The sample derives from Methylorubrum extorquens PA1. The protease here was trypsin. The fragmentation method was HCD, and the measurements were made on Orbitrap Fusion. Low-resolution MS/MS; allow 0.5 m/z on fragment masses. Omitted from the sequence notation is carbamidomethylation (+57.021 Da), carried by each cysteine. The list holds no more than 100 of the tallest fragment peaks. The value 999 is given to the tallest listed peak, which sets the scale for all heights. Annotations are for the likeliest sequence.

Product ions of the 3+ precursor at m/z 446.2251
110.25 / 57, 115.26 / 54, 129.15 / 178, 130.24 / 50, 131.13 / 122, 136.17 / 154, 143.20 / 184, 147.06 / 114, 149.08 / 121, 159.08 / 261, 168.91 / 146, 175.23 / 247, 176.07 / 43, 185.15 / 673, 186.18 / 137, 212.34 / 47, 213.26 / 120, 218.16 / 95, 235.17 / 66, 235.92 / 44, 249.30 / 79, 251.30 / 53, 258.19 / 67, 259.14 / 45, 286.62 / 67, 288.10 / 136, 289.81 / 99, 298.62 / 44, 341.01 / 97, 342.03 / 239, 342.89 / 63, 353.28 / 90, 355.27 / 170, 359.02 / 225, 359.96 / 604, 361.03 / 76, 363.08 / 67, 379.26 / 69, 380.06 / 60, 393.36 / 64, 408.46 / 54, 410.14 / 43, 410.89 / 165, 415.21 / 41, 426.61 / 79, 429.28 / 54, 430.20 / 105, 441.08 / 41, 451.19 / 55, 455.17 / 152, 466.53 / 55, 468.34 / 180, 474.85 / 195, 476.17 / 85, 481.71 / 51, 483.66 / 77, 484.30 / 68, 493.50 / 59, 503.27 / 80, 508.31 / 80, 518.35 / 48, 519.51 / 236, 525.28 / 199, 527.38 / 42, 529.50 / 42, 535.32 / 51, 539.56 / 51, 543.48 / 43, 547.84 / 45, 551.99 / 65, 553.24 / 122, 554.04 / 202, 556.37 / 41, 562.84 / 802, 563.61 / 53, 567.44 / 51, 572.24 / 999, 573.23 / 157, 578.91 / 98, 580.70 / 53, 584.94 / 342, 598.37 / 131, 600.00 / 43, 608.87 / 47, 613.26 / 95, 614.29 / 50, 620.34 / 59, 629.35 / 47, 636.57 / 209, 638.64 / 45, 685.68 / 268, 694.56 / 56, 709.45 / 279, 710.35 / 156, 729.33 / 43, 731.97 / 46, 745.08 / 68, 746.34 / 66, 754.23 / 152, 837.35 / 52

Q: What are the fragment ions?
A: 175.23 -> y1 +R | 572.24 -> y5 | 709.45 -> y6 +H | 355.27 -> y6²⁺ | 837.35 -> y7 +Q | 519.51 -> y9²⁺ +AE | 562.84 -> y10²⁺ +S | 213.26 -> b2 +VI | 353.28 -> b4-H2O | 185.15 -> a2 | 110.25 -> imm(H) | 573.23 -> y5 13C | 710.35 -> y6 13C

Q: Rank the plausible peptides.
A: VISAEQHPNADR
How sure: very strong